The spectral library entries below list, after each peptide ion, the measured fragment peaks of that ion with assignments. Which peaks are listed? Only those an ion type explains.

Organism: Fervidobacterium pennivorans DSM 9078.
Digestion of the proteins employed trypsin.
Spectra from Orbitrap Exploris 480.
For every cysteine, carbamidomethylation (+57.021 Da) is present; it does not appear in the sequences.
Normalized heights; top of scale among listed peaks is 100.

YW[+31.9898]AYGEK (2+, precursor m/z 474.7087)
Mz 129.10 rel_int 31 ion y1-H2O
Mz 130.09 rel_int 12 ion y1-NH3
Mz 136.08 rel_int 100 ion imm. Y
Mz 147.11 rel_int 20 ion y1
Mz 159.09 rel_int 4 ion imm. W
Mz 258.15 rel_int 8 ion y2-H2O
Mz 276.16 rel_int 4 ion y2
Mz 292.13 rel_int 3 ion int(AYG)
Mz 333.18 rel_int 16 ion y3
Mz 354.14 rel_int 2 ion a2
Mz 382.14 rel_int 3 ion b2
Mz 453.18 rel_int 2 ion b3
Mz 496.24 rel_int 13 ion y4
Mz 567.28 rel_int 22 ion y5
Mz 768.32 rel_int 2 ion y6-NH3
Mz 785.34 rel_int 6 ion y6
Reliability: 90%

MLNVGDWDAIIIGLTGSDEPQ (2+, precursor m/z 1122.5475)
Mz 130.05 rel_int 3 ion y1-NH3
Mz 147.08 rel_int 18 ion y1
Mz 159.09 rel_int 2 ion imm. W
Mz 186.12 rel_int 2 ion int(NV-CO)
Mz 214.12 rel_int 1 ion int(NV)
Mz 217.14 rel_int 2 ion a2
Mz 227.10 rel_int 4 ion y2-NH3
Mz 228.13 rel_int 1 ion int(LN)
Mz 244.13 rel_int 100 ion y2
Mz 284.20 rel_int 1 ion int(IIG)
Mz 355.16 rel_int 2 ion y3-H2O
Mz 359.17 rel_int 5 ion b3
Mz 373.17 rel_int 2 ion y3
Mz 386.17 rel_int 2 ion int(NVGD)
Mz 413.24 rel_int 1 ion int(DAII)
Mz 458.25 rel_int 2 ion b4
Mz 486.24 rel_int 1 ion int(WDAI)
Mz 630.29 rel_int 2 ion b6
Mz 715.29 rel_int 1 ion y7-H2O
Mz 733.29 rel_int 4 ion y7
Mz 799.34 rel_int 2 ion b7-NH3
Mz 816.37 rel_int 2 ion b7
Mz 828.37 rel_int 1 ion y8-H2O
Mz 885.39 rel_int 2 ion y9-H2O
Mz 903.40 rel_int 5 ion y9
Mz 914.38 rel_int 1 ion b8-NH3
Mz 931.39 rel_int 2 ion b8
Mz 985.41 rel_int 6 ion b9-NH3
Mz 998.47 rel_int 1 ion y10-H2O
Mz 1002.43 rel_int 5 ion b9
Mz 1016.49 rel_int 4 ion y10
Mz 1087.53 rel_int 1 ion a10
Mz 1098.49 rel_int 5 ion b10-NH3
Mz 1115.52 rel_int 5 ion b10
Mz 1129.57 rel_int 1 ion y11
Mz 1211.58 rel_int 2 ion b11-NH3
Mz 1228.60 rel_int 3 ion b11
Reliability: 99%

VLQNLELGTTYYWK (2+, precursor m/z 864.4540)
Mz 129.10 rel_int 30 ion y1-H2O
Mz 130.09 rel_int 14 ion y1-NH3
Mz 136.08 rel_int 30 ion imm. Y
Mz 147.11 rel_int 33 ion y1
Mz 159.09 rel_int 23 ion imm. W
Mz 185.16 rel_int 97 ion a2
Mz 200.14 rel_int 9 ion int(NL-CO)
Mz 213.16 rel_int 55 ion b2
Mz 215.11 rel_int 7 ion int(QN-CO)
Mz 215.14 rel_int 8 ion int(LE-CO)
Mz 225.12 rel_int 7 ion int(LE-H2O)
Mz 228.13 rel_int 27 ion int(NL)
Mz 242.15 rel_int 36 ion int(LQ)
Mz 243.11 rel_int 46 ion int(QN)
Mz 243.14 rel_int 7 ion int(LE)
Mz 316.17 rel_int 8 ion y2-NH3
Mz 333.19 rel_int 66 ion y2
Mz 339.17 rel_int 31 ion int(NLE-H2O)
Mz 341.22 rel_int 29 ion b3
Mz 350.15 rel_int 10 ion int(YW)
Mz 356.19 rel_int 37 ion int(LQN)
Mz 357.17 rel_int 14 ion int(NLE)
Mz 423.19 rel_int 9 ion int(GTTY)
Mz 438.23 rel_int 18 ion b4-NH3
Mz 455.26 rel_int 20 ion b4
Mz 469.28 rel_int 8 ion int(LQNL)
Mz 485.24 rel_int 11 ion int(QNLE)
Mz 496.26 rel_int 46 ion y3
Mz 540.35 rel_int 7 ion a5
Mz 568.35 rel_int 17 ion b5
Mz 659.32 rel_int 31 ion y4
Mz 680.37 rel_int 9 ion b6-NH3
Mz 749.37 rel_int 17 ion y12-H2O(2+)
Mz 760.37 rel_int 26 ion y5
Mz 861.41 rel_int 16 ion y6
Mz 900.42 rel_int 8 ion y7-H2O
Mz 918.43 rel_int 100 ion y7
Mz 1013.51 rel_int 6 ion y8-H2O
Mz 1031.52 rel_int 77 ion y8
Mz 1142.55 rel_int 17 ion y9-H2O
Mz 1160.56 rel_int 76 ion y9
Mz 1273.65 rel_int 34 ion y10
Mz 1370.67 rel_int 12 ion y11-NH3
Mz 1387.69 rel_int 46 ion y11
Mz 1498.72 rel_int 14 ion y12-NH3
Mz 1515.75 rel_int 10 ion y12
Reliability: 99%

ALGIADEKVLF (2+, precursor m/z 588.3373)
Mz 120.08 rel_int 34 ion imm. F
Mz 143.12 rel_int 43 ion int(LG-CO)
Mz 157.13 rel_int 100 ion a2
Mz 166.09 rel_int 25 ion y1
Mz 171.11 rel_int 13 ion int(LG)
Mz 185.13 rel_int 56 ion b2
Mz 185.16 rel_int 4 ion int(VL-CO)
Mz 187.07 rel_int 3 ion int(AD)
Mz 213.16 rel_int 5 ion int(VL)
Mz 240.13 rel_int 11 ion int(EK-H2O)
Mz 242.15 rel_int 64 ion b3
Mz 258.14 rel_int 9 ion int(EK)
Mz 279.17 rel_int 7 ion y2
Mz 284.20 rel_int 2 ion int(LGI)
Mz 316.11 rel_int 6 ion int(ADE)
Mz 327.24 rel_int 19 ion a4
Mz 355.23 rel_int 4 ion b4
Mz 398.28 rel_int 2 ion a5
Mz 426.27 rel_int 3 ion b5
Mz 429.20 rel_int 3 ion int(IADE)
Mz 444.21 rel_int 11 ion int(ADEK)
Mz 470.30 rel_int 4 ion int(EKVL)
Mz 472.24 rel_int 9 ion int(DEKV)
Mz 506.33 rel_int 6 ion y4
Mz 541.30 rel_int 2 ion b6
Mz 635.37 rel_int 6 ion y5
Mz 652.33 rel_int 1 ion b7-H2O
Mz 750.40 rel_int 6 ion y6
Mz 803.43 rel_int 2 ion y7-H2O
Mz 821.44 rel_int 14 ion y7
Mz 879.49 rel_int 5 ion b9-H2O
Mz 897.51 rel_int 15 ion b9
Mz 934.53 rel_int 2 ion y8
Mz 973.53 rel_int 2 ion y9-H2O
Mz 991.54 rel_int 10 ion y9
Mz 1010.58 rel_int 3 ion b10
Reliability: 99%

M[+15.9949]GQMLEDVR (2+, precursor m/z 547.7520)
Mz 141.07 rel_int 8 ion b2-CH4SO
Mz 158.09 rel_int 8 ion y1-NH3
Mz 175.12 rel_int 29 ion y1
Mz 177.07 rel_int 9 ion a2
Mz 205.06 rel_int 11 ion b2
Mz 269.13 rel_int 15 ion b3-CH4SO
Mz 274.19 rel_int 100 ion y2
Mz 316.10 rel_int 9 ion b3-NH3
Mz 333.12 rel_int 27 ion b3
Mz 389.21 rel_int 13 ion y3
Mz 515.75 rel_int 6 ion prec-CH4SO(2+)
Mz 518.26 rel_int 23 ion y4
Mz 631.34 rel_int 34 ion y5
Mz 762.38 rel_int 58 ion y6
Mz 873.41 rel_int 7 ion y7-NH3
Mz 890.44 rel_int 11 ion y7
Mz 930.43 rel_int 5 ion y8-NH3
Mz 947.46 rel_int 17 ion y8
Reliability: 99%

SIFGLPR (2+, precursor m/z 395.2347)
Mz 120.08 rel_int 25 ion imm. F
Mz 158.09 rel_int 1 ion y1-NH3
Mz 173.13 rel_int 100 ion a2
Mz 175.12 rel_int 3 ion y1
Mz 201.12 rel_int 13 ion b2
Mz 205.10 rel_int 2 ion int(FG)
Mz 255.15 rel_int 18 ion y2-NH3
Mz 272.17 rel_int 8 ion y2
Mz 295.18 rel_int 2 ion y5(2+)
Mz 368.23 rel_int 1 ion y3-NH3
Mz 385.26 rel_int 3 ion y3
Mz 442.28 rel_int 28 ion y4
Mz 572.32 rel_int 1 ion y5-NH3
Mz 589.35 rel_int 76 ion y5
Reliability: 99%